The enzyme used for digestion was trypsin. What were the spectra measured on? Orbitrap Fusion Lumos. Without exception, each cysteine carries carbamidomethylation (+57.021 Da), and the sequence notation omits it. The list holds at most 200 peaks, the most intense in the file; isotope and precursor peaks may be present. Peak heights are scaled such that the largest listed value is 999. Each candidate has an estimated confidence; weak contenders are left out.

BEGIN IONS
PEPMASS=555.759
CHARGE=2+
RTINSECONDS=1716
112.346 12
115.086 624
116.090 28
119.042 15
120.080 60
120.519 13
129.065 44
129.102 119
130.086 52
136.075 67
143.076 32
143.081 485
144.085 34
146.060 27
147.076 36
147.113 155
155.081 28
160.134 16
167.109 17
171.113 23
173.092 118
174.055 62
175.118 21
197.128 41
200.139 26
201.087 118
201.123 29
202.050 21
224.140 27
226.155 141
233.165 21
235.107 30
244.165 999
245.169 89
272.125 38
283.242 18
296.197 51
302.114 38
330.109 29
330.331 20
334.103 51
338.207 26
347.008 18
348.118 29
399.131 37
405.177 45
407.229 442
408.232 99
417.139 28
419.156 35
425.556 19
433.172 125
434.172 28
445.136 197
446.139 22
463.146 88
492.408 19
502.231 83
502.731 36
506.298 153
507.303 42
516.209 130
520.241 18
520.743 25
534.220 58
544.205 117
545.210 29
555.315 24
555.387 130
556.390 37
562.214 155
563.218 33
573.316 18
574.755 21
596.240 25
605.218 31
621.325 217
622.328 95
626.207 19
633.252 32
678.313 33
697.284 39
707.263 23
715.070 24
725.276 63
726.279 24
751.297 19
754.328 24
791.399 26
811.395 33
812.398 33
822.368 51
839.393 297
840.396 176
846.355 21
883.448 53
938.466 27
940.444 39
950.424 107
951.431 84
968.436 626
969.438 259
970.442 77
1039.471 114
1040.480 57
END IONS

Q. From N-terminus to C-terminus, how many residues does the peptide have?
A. The peptide has 9 residues.

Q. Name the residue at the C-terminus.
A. K (lysine).

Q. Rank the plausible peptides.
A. AAEW[+31.9898]DVYPK
Confidence in the match: 90%
Lower-ranked matches: none in contention

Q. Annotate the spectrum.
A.
147.11 y1+
244.17 y2+
407.23 y3+
506.30 y4+
621.33 y5+
839.39 y6+
968.44 y7+
1039.47 y8+
520.24 y8++
143.08 b2+
272.13 b3+
605.22 b5+
129.10 y1-H2O+
130.09 y1-NH3+
226.16 y2-H2O+
822.37 y6-NH3+
950.42 y7-H2O+
115.09 a2+
173.09 internal AE-CO
201.09 internal AE
330.11 internal EW[+31.9898]-H2O
334.10 internal W[+31.9898]D
348.12 internal EW[+31.9898]
419.16 internal AEW[+31.9898]
433.17 internal W[+31.9898]DV
445.14 internal EW[+31.9898]D-H2O
463.15 internal EW[+31.9898]D
562.21 internal EW[+31.9898]DV
136.08 immonium Y
116.09 a2+ M+1
144.09 b2+ M+1
245.17 y2+ M+1
408.23 y3+ M+1
434.17 internal W[+31.9898]DV M+1
446.14 internal EW[+31.9898]D-H2O M+1
507.30 y4+ M+1
563.22 internal EW[+31.9898]DV M+1
622.33 y5+ M+1
840.40 y6+ M+1
951.43 y7-H2O+ M+1
969.44 y7+ M+1
970.44 y7+ M+2
1040.48 y8+ M+1

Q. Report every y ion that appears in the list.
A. y1, y2, y3, y4, y5, y6, y7 and y8.

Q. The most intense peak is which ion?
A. m/z 244.165, ion y2+, the last 2 residues (PK), charge 1+.

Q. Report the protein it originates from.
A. Endonuclease I (Fjoh_4721, A5FAP8), residues 512 to 520.

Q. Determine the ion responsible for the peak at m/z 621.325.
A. m/z 621.325: y5+, the last 5 residues (DVYPK), charge 1+.